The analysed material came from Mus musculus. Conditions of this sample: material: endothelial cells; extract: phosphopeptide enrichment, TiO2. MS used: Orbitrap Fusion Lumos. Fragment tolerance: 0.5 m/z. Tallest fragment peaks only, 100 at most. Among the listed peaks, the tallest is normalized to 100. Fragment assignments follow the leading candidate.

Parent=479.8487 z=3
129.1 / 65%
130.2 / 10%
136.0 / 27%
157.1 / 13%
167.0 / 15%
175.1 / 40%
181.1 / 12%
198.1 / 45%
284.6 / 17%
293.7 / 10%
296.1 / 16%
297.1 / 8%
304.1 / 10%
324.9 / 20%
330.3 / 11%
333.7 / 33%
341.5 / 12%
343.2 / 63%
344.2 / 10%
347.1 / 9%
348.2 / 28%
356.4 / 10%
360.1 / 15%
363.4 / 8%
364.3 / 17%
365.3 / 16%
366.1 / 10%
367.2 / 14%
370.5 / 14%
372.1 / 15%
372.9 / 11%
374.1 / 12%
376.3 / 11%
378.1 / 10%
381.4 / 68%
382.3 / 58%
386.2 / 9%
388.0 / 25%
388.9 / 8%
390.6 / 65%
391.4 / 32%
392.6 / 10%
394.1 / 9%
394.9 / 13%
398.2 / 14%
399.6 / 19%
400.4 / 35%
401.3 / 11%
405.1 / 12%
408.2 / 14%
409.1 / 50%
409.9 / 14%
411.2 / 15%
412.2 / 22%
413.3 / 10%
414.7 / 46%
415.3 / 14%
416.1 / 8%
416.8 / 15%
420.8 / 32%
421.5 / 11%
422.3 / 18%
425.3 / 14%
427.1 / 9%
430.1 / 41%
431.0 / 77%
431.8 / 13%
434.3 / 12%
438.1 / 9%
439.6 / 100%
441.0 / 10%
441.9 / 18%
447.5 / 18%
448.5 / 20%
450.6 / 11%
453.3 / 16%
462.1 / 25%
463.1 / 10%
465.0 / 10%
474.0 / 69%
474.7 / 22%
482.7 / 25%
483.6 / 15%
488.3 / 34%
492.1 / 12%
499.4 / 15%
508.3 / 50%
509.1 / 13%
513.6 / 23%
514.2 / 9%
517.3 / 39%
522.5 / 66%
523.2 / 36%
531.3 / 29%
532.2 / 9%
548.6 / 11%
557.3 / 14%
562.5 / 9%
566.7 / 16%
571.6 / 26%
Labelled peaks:
175.1  y1 +R
343.2  y3 +PA
333.7  y5++ +RS(ph)
439.6  y7++ +PD
296.1  b2 +KS(ph)
412.2  y4-H3PO4
198.1  b2-H3PO4
474.0  parent-H2O+++
Possible sequences:
* KS(ph)PS(ph)PDRS(ph)PAR (confident)
Calculated mass: 1436.5252 Da; Precursor error: -0.6 ppm; Bond coverage: 5 of 10; Source protein: Pre-mRNA-splicing factor CWC22 homolog (Cwc22, Q8C5N3); Precursor neutral mass: 1436.524 Da; Order not fixed by the main ion series: K1-S2, P3-S4, P5-D6, R7-S8, P9-A10